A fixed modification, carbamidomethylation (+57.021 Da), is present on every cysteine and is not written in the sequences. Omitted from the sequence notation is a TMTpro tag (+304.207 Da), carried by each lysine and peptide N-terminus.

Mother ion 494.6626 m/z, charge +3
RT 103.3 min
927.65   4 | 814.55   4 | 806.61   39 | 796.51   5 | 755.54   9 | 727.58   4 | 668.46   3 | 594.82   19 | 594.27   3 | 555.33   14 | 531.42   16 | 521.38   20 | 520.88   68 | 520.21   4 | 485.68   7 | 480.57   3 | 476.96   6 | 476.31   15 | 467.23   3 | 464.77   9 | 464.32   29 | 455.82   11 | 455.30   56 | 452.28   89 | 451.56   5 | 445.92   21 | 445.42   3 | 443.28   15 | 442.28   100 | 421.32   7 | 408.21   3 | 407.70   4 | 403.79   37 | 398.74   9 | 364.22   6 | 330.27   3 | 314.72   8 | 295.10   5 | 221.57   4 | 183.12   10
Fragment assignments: 221.57 [y4(2+)]; 398.74 [b5-H2O(2+)]; 407.70 [b5(2+)]; 442.28 [y4]; 443.28 [y4 isotope]; 455.30 [b6-H2O(2+)]; 464.32 [b6(2+)]; 476.31 [y9(2+)]; 520.88 [b7(2+)]; 531.42 [b2]; 555.33 [y5]; 668.46 [y6]; 727.58 [b4]; 755.54 [y7]; 796.51 [b5-H2O]; 814.55 [b5]; 927.65 [b6]
Likeliest peptide: LIPVSLLPLGR 0.99
Monoisotopic mass: 1480.9666 Da
Error: -0.4 ppm
Intensity explained: 53%
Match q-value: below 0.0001
Protein match: Putative CONSERVED INTEGRAL MEMBRANE PROTEIN (KY5_4760, A0A291QDY3)
Protein positions: 108-118
Species: Streptomyces formicae
Observed mass: 1480.966 Da
Order not shown by the fragments: L1-I2, P3-V4, P8-R11

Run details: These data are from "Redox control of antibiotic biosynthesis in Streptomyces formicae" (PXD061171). Material from Streptomyces formicae was analysed. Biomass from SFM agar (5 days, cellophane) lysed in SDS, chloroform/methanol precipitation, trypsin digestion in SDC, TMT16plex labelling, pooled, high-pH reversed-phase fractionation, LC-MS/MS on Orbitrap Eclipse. Proteins were proteolysed with trypsin. Instrument = Orbitrap Eclipse; fragmentation = CID. Low-resolution MS/MS; allow 0.5 m/z on fragment masses.